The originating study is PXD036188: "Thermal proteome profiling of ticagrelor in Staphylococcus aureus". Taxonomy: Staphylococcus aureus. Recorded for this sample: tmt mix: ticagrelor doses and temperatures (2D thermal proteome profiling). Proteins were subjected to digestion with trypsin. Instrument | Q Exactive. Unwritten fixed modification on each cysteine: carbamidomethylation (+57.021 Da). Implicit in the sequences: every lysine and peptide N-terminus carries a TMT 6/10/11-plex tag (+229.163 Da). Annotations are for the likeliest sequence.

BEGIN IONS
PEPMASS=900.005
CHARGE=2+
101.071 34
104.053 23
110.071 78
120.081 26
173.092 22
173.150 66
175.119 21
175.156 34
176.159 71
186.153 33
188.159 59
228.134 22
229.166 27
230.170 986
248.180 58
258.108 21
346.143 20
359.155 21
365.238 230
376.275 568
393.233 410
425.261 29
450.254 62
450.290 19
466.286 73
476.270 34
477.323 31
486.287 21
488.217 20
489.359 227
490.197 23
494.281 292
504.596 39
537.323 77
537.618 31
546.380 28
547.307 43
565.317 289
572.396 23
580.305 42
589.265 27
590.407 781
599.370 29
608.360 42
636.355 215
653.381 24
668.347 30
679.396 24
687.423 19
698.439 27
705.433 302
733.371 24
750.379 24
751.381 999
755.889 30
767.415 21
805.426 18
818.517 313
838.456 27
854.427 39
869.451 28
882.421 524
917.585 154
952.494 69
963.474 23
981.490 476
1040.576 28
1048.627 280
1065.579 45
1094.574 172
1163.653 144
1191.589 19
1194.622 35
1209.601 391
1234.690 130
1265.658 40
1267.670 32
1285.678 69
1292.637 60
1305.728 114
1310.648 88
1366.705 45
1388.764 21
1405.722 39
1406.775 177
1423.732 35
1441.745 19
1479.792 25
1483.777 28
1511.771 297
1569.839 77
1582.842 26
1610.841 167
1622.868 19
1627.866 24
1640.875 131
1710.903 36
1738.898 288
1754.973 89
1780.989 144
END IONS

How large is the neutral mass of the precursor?
That works out to 1797.995 Da: (m/z − 1.00728) × 2.

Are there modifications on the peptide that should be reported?
No, none to report.

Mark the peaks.
376.275,y1 +K
489.359,y2 +L
590.407,y3 +T
705.433,y4 +D
818.517,y5 +I
917.585,y6 +V
1048.627,y7 +M
1163.653,y8 +D
1234.690,y9 +A
1305.728,y10 +A
1406.775,y11 +T
393.233,b1 +Y
494.281,b2 +T
565.317,b3 +A
636.355,b4 +A
751.381,b5 +D
882.421,b6 +M
981.490,b7 +V
1094.574,b8 +I
1209.601,b9 +D
1310.648,b10 +T
1423.732,b11 +L
572.396,y3-H2O
687.423,y4-H2O
450.290,y6-H2O++
1388.764,y11-H2O
476.270,b2-H2O
547.307,b3-H2O
733.371,b5-H2O
963.474,b7-H2O
1191.589,b9-H2O
1292.637,b10-H2O
1405.722,b11-H2O
365.238,a1
466.286,a2
537.323,a3
608.360,a4
854.427,a6
173.092,int(TA)
258.108,int(AAD)
346.143,int(DMV)
359.155,int(TAAD)
104.053,M immonium
230.170,intact tag

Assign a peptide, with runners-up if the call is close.
YTAADMVIDTLK
ID confidence: 99%

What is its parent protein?
Acetolactate synthase AlsS (alsS, A0A641A735), residues 6 to 17 (other genes whose proteins hold it: 3).

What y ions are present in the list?
y1, y2, y3, y4, y5, y6, y7, y8, y9, y10 and y11.

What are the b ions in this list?
b1, b2, b3, b4, b5, b6, b7, b8, b9, b10 and b11.

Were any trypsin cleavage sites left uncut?
Count: 0.